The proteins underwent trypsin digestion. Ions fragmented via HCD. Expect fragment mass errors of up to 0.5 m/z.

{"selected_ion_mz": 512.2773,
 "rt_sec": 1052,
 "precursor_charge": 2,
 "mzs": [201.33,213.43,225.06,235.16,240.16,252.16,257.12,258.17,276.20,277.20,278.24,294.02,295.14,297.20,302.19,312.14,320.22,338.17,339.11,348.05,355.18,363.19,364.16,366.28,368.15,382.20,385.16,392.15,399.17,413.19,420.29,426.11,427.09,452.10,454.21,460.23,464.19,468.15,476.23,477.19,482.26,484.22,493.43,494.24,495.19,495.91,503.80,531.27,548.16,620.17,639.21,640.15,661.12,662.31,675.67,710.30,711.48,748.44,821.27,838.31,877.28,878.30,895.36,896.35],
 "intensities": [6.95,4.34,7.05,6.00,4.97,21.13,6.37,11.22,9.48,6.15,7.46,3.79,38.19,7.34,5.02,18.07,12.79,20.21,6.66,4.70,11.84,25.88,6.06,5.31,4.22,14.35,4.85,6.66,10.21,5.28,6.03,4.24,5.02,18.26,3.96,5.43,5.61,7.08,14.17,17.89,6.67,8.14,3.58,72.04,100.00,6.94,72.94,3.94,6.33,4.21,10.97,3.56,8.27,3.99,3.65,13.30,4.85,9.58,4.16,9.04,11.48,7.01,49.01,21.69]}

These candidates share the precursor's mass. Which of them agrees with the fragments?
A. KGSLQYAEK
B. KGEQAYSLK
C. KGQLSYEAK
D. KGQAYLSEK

Answer: D (KGQAYLSEK).

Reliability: 0.99
Marked peaks:
mz,ion
258.17,y2-H2O
276.20,y2
297.20,b3-NH3
320.22,y5(2+)
363.19,y3
364.16,y3+i
368.15,b4-NH3
385.16,b4
476.23,y4
531.27,b5-NH3
548.16,b5
639.21,y5
640.15,y5+i
661.12,b6
662.31,b6+i
710.30,y6
711.48,y6+i
748.44,b7
821.27,y7-NH3
838.31,y7
877.28,b8
895.36,y8
896.35,y8+i